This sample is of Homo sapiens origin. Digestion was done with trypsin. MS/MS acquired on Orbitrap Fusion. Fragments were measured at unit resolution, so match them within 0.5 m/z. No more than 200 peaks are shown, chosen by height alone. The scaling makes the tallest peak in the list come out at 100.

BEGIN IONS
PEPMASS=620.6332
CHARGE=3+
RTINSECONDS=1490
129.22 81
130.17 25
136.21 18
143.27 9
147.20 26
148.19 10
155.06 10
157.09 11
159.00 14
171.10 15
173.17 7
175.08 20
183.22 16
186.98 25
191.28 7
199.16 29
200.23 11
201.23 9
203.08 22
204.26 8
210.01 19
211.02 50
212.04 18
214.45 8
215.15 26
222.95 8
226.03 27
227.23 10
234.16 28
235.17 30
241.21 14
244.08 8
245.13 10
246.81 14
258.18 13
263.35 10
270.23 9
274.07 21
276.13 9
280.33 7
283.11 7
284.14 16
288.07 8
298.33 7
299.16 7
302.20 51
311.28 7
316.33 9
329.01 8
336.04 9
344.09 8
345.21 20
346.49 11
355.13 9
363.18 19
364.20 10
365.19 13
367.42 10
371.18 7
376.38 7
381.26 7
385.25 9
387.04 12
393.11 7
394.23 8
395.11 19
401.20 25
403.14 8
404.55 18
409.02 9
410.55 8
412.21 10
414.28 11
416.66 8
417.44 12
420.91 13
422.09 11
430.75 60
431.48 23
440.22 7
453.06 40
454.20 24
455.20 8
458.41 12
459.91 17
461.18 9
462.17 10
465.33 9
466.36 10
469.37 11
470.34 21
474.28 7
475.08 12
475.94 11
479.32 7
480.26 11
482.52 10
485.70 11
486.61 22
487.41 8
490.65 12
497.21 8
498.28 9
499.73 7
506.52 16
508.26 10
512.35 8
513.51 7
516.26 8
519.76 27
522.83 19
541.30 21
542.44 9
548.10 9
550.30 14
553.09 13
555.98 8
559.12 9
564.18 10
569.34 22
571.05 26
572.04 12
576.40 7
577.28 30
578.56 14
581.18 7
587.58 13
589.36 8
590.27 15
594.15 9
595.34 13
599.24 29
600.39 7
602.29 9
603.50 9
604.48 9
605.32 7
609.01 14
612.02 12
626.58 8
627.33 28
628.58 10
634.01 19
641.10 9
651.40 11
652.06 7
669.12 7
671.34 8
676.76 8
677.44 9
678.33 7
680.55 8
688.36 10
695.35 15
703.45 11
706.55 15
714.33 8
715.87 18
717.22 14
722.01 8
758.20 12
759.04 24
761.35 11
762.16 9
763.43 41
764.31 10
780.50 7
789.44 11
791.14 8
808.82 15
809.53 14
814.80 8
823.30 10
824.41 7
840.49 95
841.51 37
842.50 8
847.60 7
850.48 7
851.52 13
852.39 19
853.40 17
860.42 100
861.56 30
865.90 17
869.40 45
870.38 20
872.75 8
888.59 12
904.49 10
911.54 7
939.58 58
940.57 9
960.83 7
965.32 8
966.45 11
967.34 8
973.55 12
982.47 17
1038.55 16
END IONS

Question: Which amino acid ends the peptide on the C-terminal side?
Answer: Lysine, symbol K.

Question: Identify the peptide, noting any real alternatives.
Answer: ENGEEAKELPGETLESK - confident

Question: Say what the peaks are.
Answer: y1 (147.20); y2 (234.16); b2 (244.08); b3-18 (283.11); b3-17 (284.14); y3 (363.18); b4-18 (412.21); y8^2+ (430.75); b5 (559.12); y5 (577.28); y12^2+ (651.40); y13^2+ (715.87); y7 (763.43); y7 iso1 (764.31); y14^2+ (780.50); y8 (860.42); y8 iso1 (861.56); y16^2+ (865.90); b8-18 (869.40); b8-18 iso1 (870.38); y9 (973.55)